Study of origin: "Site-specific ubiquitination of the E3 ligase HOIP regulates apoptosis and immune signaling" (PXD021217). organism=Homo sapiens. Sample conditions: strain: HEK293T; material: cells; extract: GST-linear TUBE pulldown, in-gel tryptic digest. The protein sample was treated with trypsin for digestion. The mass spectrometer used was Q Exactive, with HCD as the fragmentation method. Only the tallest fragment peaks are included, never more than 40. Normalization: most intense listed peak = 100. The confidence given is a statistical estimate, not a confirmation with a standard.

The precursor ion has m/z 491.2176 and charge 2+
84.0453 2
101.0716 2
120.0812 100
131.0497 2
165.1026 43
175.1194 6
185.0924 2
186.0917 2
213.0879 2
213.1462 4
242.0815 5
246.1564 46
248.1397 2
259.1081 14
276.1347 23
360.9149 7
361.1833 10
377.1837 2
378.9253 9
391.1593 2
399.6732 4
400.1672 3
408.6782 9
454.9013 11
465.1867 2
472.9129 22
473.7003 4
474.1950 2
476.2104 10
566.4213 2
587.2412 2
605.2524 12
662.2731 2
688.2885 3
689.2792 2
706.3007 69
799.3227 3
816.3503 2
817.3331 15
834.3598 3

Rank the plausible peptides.
FQTEDDAR 99%

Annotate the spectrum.
imm(E-H2O)	84.0453
imm(Q)	101.0716
imm(F)	120.0812
y1+	175.1194
y2+	246.1564
a2+	248.1397
b2-NH3+	259.1081
b2+	276.1347
y3+	361.1833
b3+	377.1837
y7-H2O++	408.6782
y4+	476.2104
y5-H2O+	587.2412
y5+	605.2524
y6-H2O+	688.2885
y6-NH3+	689.2792
y6+	706.3007
y7-H2O+	816.3503
y7-NH3+	817.3331
y7+	834.3598

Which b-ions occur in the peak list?
b2 and b3.

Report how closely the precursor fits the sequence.
The deviation from the calculated m/z of 491.2172 is +0.7 ppm.

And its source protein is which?
Protein scribble homolog (SCRIB, Q14160), residues 398 to 405.

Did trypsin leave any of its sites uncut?
No.